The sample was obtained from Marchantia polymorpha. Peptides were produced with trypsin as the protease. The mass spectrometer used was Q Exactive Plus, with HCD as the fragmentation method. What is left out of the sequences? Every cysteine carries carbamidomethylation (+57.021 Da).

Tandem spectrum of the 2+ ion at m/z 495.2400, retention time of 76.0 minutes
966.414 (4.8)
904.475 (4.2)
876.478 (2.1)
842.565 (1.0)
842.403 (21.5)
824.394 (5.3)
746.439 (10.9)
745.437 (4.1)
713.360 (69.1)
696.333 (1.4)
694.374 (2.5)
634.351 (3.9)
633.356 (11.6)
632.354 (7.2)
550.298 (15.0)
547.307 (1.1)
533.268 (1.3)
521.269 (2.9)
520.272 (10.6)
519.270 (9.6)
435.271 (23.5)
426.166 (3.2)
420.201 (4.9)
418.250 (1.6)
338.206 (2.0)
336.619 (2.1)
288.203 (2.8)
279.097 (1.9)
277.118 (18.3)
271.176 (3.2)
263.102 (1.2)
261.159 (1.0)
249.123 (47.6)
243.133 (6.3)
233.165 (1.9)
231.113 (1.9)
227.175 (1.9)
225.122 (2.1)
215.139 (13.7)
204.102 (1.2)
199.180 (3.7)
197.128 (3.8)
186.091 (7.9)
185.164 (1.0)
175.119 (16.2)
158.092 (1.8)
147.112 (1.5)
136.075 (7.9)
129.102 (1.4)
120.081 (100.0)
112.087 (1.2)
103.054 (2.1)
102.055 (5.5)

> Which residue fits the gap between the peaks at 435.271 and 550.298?
The distance between the peaks is 115.027, which fits the residue mass of aspartate (D), 115.027.

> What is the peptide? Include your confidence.
  FEYDFIR [high, 99%]

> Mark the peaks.
Imm-F: 120.081
y5: 713.360
a2: 249.123
y3: 435.271
y6: 842.403
b2: 277.118
y1: 175.119
y4: 550.298
Imm-Y: 136.075
Imm-E: 102.055
y6-H2O: 824.394
y2-NH3: 271.176
int(YDF): 426.166
y2: 288.203
int(FI-CO): 233.165
int(YD): 279.097
y1-NH3: 158.092
y5-NH3: 696.333
y4-NH3: 533.268
int(DF): 263.102
Imm-R-NH3: 112.087
int(FI): 261.159
Likely co-fragmented peptide: ELLLVNMR [z=2] - b2 243.133, y3 420.201, y4 519.270, y5 632.354, y6 745.437